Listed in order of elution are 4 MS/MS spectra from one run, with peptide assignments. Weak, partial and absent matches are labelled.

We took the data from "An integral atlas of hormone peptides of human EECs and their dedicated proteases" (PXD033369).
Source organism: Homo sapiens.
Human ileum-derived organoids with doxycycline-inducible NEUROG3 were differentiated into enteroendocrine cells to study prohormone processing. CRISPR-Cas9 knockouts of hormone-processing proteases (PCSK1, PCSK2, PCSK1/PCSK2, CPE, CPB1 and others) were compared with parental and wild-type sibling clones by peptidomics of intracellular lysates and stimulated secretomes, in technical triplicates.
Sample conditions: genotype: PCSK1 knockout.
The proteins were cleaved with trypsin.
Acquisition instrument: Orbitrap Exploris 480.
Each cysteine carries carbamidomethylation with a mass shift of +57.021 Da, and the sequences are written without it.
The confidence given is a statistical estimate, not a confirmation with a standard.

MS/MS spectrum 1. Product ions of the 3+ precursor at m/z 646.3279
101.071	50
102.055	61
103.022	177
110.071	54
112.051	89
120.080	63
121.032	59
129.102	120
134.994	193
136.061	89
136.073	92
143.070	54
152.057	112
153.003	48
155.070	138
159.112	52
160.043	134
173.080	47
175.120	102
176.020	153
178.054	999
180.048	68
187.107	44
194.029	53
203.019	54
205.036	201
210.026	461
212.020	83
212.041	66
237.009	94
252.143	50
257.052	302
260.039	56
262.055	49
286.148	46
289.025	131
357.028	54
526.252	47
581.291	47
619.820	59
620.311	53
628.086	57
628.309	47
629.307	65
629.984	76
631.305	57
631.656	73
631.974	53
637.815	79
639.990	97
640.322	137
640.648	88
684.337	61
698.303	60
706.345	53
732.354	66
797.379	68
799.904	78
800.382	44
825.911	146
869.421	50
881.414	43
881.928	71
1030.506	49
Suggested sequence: [Carbamyl]-SRGPEEVNRLTESTYR (0.25)
Fragment assignments:
101.071	50	unassigned
102.055	61	immonium E
103.022	177	unassigned
110.071	54	unassigned
112.051	89	unassigned
120.080	63	unassigned
121.032	59	unassigned
129.102	120	unassigned
134.994	193	unassigned
136.061	89	unassigned
136.073	92	immonium Y
143.070	54	unassigned
152.057	112	unassigned
153.003	48	unassigned
155.070	138	unassigned
159.112	52	unassigned
160.043	134	unassigned
173.080	47	unassigned
175.120	102	y1
176.020	153	unassigned
178.054	999	unassigned
180.048	68	unassigned
187.107	44	unassigned
194.029	53	unassigned
203.019	54	unassigned
205.036	201	unassigned
210.026	461	unassigned
212.020	83	unassigned
212.041	66	unassigned
237.009	94	unassigned
252.143	50	unassigned
257.052	302	unassigned
260.039	56	unassigned
262.055	49	unassigned
286.148	46	unassigned
289.025	131	unassigned
357.028	54	unassigned
526.252	47	y4
581.291	47	unassigned
619.820	59	y10²⁺
620.311	53	unassigned
628.086	57	unassigned
628.309	47	unassigned
629.307	65	unassigned
629.984	76	unassigned
631.305	57	unassigned
631.656	73	unassigned
631.974	53	unassigned
637.815	79	unassigned
639.990	97	unassigned
640.322	137	precursor-H2O³⁺
640.648	88	precursor-NH3³⁺
684.337	61	y11²⁺
698.303	60	unassigned
706.345	53	b12²⁺
732.354	66	unassigned
797.379	68	y13²⁺
799.904	78	unassigned
800.382	44	b14²⁺
825.911	146	y14²⁺
869.421	50	y7
881.414	43	unassigned
881.928	71	b15²⁺
1030.506	49	unassigned

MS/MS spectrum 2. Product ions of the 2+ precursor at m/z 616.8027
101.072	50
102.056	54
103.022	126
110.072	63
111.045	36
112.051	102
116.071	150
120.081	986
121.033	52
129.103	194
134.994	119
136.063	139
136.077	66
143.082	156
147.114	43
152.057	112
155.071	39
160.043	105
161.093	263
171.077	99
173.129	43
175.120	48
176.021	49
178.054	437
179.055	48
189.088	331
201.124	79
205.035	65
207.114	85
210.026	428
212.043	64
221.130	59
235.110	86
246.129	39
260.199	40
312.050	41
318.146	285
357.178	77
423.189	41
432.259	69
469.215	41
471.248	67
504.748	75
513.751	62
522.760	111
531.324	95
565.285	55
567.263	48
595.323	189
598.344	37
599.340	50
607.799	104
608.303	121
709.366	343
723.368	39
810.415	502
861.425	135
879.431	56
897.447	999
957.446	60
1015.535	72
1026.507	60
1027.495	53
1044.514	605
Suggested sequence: STFSTNYRSLG (0.99)
From protein: Keratin, type I cytoskeletal 18 (KRT18, P05783)
Fragment assignments:
101.072	50	unassigned
102.056	54	unassigned
103.022	126	unassigned
110.072	63	unassigned
111.045	36	unassigned
112.051	102	unassigned
116.071	150	unassigned
120.081	986	immonium F
121.033	52	unassigned
129.103	194	unassigned
134.994	119	unassigned
136.063	139	unassigned
136.077	66	immonium Y
143.082	156	unassigned
147.114	43	unassigned
152.057	112	unassigned
155.071	39	unassigned
160.043	105	unassigned
161.093	263	a2
171.077	99	b2-H2O
173.129	43	int SL-CO
175.120	48	unassigned
176.021	49	unassigned
178.054	437	unassigned
179.055	48	unassigned
189.088	331	b2
201.124	79	int SL
205.035	65	unassigned
207.114	85	int FS-CO
210.026	428	unassigned
212.043	64	unassigned
221.130	59	unassigned
235.110	86	int FS
246.129	39	unassigned
260.199	40	unassigned
312.050	41	unassigned
318.146	285	b3-H2O
357.178	77	unassigned
423.189	41	b4
432.259	69	y4
469.215	41	unassigned
471.248	67	unassigned
504.748	75	unassigned
513.751	62	y9-H2O²⁺
522.760	111	y9²⁺
531.324	95	unassigned
565.285	55	unassigned
567.263	48	unassigned
595.323	189	y5
598.344	37	unassigned
599.340	50	unassigned
607.799	104	precursor-H2O²⁺
608.303	121	precursor-H2O²⁺ M+1
709.366	343	y6
723.368	39	unassigned
810.415	502	y7
861.425	135	unassigned
879.431	56	y8-H2O
897.447	999	y8
957.446	60	b8
1015.535	72	unassigned
1026.507	60	y9-H2O
1027.495	53	y9-NH3
1044.514	605	y9

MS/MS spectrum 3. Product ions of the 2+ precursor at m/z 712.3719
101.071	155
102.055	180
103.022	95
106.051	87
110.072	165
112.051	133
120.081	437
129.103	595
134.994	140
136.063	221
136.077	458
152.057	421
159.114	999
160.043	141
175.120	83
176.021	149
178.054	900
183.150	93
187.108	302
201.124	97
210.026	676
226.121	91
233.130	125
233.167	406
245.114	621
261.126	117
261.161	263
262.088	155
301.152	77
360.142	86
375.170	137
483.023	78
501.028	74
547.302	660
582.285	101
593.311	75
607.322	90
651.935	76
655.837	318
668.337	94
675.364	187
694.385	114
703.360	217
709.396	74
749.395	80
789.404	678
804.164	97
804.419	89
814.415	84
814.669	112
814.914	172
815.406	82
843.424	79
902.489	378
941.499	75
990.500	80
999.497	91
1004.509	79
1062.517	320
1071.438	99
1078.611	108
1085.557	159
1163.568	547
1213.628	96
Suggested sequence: FLTCINQPQFR (0.99)
From protein: Elongation factor 1-gamma (EEF1G, P26641)
Fragment assignments:
101.071	155	immonium Q
102.055	180	unassigned
103.022	95	unassigned
106.051	87	unassigned
110.072	165	unassigned
112.051	133	unassigned
120.081	437	immonium F
129.103	595	unassigned
134.994	140	unassigned
136.063	221	unassigned
136.077	458	unassigned
152.057	421	unassigned
159.114	999	unassigned
160.043	141	unassigned
175.120	83	y1
176.021	149	unassigned
178.054	900	unassigned
183.150	93	unassigned
187.108	302	unassigned
201.124	97	unassigned
210.026	676	unassigned
226.121	91	unassigned
233.130	125	unassigned
233.167	406	a2
245.114	621	unassigned
261.126	117	unassigned
261.161	263	b2
262.088	155	unassigned
301.152	77	unassigned
360.142	86	unassigned
375.170	137	int LTC
483.023	78	unassigned
501.028	74	unassigned
547.302	660	y4
582.285	101	y9²⁺
593.311	75	unassigned
607.322	90	unassigned
651.935	76	unassigned
655.837	318	unassigned
668.337	94	unassigned
675.364	187	y5
694.385	114	unassigned
703.360	217	precursor-H2O²⁺
709.396	74	unassigned
749.395	80	unassigned
789.404	678	y6
804.164	97	unassigned
804.419	89	unassigned
814.415	84	unassigned
814.669	112	unassigned
814.914	172	unassigned
815.406	82	unassigned
843.424	79	unassigned
902.489	378	y7
941.499	75	unassigned
990.500	80	unassigned
999.497	91	unassigned
1004.509	79	unassigned
1062.517	320	y8
1071.438	99	unassigned
1078.611	108	unassigned
1085.557	159	unassigned
1163.568	547	y9
1213.628	96	unassigned

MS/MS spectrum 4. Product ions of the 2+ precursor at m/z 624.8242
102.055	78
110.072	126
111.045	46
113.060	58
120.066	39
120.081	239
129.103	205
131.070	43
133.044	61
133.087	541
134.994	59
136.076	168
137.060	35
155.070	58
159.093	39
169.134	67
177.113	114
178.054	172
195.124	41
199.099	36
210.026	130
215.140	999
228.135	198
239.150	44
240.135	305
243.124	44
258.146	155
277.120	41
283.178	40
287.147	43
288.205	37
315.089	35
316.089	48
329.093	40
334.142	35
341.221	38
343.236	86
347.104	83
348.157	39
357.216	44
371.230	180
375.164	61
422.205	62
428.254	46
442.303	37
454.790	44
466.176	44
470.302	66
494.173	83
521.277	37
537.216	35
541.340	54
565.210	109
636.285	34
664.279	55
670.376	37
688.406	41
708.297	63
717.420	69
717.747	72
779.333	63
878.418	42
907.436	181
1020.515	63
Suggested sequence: GSLIVAFEGCPV (0.99)
From protein: Destrin (DSTN, P60981)
Fragment assignments:
102.055	78	immonium E
110.072	126	unassigned
111.045	46	unassigned
113.060	58	unassigned
120.066	39	unassigned
120.081	239	immonium F
129.103	205	unassigned
131.070	43	unassigned
133.044	61	immonium C(cam)
133.087	541	unassigned
134.994	59	unassigned
136.076	168	unassigned
137.060	35	unassigned
155.070	58	unassigned
159.093	39	unassigned
169.134	67	unassigned
177.113	114	unassigned
178.054	172	unassigned
195.124	41	unassigned
199.099	36	unassigned
210.026	130	unassigned
215.140	999	y2
228.135	198	unassigned
239.150	44	unassigned
240.135	305	b3-H2O
243.124	44	unassigned
258.146	155	b3
277.120	41	unassigned
283.178	40	unassigned
287.147	43	unassigned
288.205	37	unassigned
315.089	35	unassigned
316.089	48	unassigned
329.093	40	int EGC-H2O
334.142	35	int FEG
341.221	38	unassigned
343.236	86	a4
347.104	83	int EGC
348.157	39	int AFE
357.216	44	unassigned
371.230	180	b4
375.164	61	y3
422.205	62	unassigned
428.254	46	unassigned
442.303	37	a5
454.790	44	unassigned
466.176	44	unassigned
470.302	66	b5
494.173	83	int FEGC
521.277	37	unassigned
537.216	35	unassigned
541.340	54	b6
565.210	109	unassigned
636.285	34	unassigned
664.279	55	unassigned
670.376	37	unassigned
688.406	41	b7
708.297	63	y6
717.420	69	unassigned
717.747	72	unassigned
779.333	63	y7
878.418	42	y8
907.436	181	unassigned
1020.515	63	unassigned